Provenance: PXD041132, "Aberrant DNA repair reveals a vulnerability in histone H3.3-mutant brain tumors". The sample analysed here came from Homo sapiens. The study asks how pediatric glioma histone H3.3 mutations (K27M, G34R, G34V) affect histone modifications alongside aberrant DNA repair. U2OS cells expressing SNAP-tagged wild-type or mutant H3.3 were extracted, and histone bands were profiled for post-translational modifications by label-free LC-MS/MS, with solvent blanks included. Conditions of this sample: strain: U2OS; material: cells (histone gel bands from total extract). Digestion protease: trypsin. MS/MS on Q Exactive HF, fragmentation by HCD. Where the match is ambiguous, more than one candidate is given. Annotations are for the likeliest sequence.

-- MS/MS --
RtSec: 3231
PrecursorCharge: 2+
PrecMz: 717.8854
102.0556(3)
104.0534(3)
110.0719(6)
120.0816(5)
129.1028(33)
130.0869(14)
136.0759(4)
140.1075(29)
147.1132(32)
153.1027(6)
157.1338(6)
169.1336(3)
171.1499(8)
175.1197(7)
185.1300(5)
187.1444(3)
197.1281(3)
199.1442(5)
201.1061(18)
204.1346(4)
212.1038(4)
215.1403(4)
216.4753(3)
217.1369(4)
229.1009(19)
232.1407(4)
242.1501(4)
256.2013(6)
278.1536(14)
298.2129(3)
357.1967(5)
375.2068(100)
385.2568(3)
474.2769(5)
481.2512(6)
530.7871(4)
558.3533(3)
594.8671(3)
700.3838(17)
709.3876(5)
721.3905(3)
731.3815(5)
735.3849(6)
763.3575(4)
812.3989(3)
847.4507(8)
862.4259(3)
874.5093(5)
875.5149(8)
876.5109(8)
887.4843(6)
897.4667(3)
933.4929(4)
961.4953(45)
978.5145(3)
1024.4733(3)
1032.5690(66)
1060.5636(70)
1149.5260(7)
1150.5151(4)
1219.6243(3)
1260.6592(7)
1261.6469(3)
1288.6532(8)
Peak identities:
- y1, 147.11
- y2, 278.15
- y3, 375.21
- y4, 474.28
- y6, 735.38
- b2, 199.14
- b6, 700.38
- b7, 847.45
- b8, 961.50
- b8^2, 481.25
- b9, 1060.56
- b9^2, 530.79
- b11, 1288.65
- y1-H2O, 129.10
- y1-NH3, 130.09
- y3-H2O, 357.20
- a2, 171.15
- a9, 1032.57
- a11, 1260.66
- internal VP-CO, 169.13
- internal VP, 197.13
- internal PM-CO, 201.11
- internal PM, 229.10
- Imm-M, 104.05
- Imm-F, 120.08
Leading candidate: VVMRVDFNVPMK (prob. 99%)
Modified residues: none
Formula: C64H107N17O16S2
Theoretical neutral mass: 1433.7523 Da
Error: +2.7 ppm
Explained intensity: 73%
Backbone bonds with an ion: 7 of 11
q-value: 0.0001
Protein's organism: Homo sapiens